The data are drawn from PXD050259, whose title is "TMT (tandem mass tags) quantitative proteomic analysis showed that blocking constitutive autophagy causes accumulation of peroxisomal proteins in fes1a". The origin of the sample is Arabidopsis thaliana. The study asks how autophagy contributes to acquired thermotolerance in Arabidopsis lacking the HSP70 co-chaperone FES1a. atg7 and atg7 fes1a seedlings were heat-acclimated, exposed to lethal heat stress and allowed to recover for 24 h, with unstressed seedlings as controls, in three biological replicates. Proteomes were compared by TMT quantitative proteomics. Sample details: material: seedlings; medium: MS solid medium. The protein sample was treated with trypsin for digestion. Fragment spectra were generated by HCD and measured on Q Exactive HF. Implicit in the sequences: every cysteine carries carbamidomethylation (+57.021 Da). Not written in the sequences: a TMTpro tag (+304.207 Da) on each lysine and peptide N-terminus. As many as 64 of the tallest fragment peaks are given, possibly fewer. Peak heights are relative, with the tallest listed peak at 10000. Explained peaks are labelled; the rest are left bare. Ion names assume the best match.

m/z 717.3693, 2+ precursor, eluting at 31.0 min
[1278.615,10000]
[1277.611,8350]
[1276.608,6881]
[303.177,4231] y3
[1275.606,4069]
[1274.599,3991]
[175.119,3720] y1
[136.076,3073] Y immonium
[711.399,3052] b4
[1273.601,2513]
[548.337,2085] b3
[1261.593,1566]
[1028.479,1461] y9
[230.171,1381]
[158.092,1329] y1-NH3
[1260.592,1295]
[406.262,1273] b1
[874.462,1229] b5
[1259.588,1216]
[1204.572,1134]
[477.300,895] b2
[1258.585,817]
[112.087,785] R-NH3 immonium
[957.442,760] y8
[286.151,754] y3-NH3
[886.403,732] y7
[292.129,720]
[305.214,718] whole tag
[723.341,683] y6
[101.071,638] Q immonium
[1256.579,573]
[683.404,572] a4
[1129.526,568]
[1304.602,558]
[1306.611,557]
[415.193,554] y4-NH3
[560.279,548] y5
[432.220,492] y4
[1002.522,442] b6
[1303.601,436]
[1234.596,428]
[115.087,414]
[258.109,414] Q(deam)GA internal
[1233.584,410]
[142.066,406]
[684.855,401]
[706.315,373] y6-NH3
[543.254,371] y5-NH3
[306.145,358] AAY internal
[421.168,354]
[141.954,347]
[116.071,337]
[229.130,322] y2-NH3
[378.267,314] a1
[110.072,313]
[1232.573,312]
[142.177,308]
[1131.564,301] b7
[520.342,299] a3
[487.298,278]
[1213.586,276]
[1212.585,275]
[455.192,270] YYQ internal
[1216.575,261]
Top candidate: TAAYYQQ(deam)GAR
Confidence in the match: firm
Chemical formula: C57[13C]7H97N15[15N]2O20 | Error: -2.2 ppm | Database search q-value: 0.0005